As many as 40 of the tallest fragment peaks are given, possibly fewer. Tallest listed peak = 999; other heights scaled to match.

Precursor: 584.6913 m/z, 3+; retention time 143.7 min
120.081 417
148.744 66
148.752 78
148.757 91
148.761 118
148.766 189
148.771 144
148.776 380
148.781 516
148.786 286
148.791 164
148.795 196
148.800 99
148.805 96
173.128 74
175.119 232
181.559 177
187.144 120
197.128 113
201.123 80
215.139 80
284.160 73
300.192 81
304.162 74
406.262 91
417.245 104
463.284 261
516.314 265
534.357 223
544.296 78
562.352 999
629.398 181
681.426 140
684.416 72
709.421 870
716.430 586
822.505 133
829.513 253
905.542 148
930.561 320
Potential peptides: {"[+304.2071]-TGVFITLSIVLER": 0.99}
Formula: C75[13C]7H139N17[15N]2O22
Theoretical neutral mass: 1751.0518 Da
Precursor neutral mass: 1751.052 Da
Annotation:
120.081 417 immonium F
148.744 66 none
148.752 78 none
148.757 91 none
148.761 118 none
148.766 189 none
148.771 144 none
148.776 380 none
148.781 516 none
148.786 286 none
148.791 164 none
148.795 196 none
148.800 99 none
148.805 96 none
173.128 74 int(LS-CO)
175.119 232 y1
181.559 177 none
187.144 120 int(IT-CO)
197.128 113 int(IT-H2O)
201.123 80 int(LS)
215.139 80 int(IT)
284.160 73 none
300.192 81 int(SIV)
304.162 74 y2
406.262 91 b1
417.245 104 y3
463.284 261 b2
516.314 265 y4
534.357 223 a3
544.296 78 none
562.352 999 b3
629.398 181 y5
681.426 140 a4
684.416 72 none
709.421 870 b4
716.430 586 y6
822.505 133 b5
829.513 253 y7
905.542 148 b6-H2O
930.561 320 y8

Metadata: Sample: Homo sapiens. Sample details: strain: HEK293T; material: cell lysate; extract: DBIA-labelled cysteine peptides, streptavidin enrichment. The protease used was trypsin. MS2 spectra: HCD, acquired on Orbitrap Eclipse.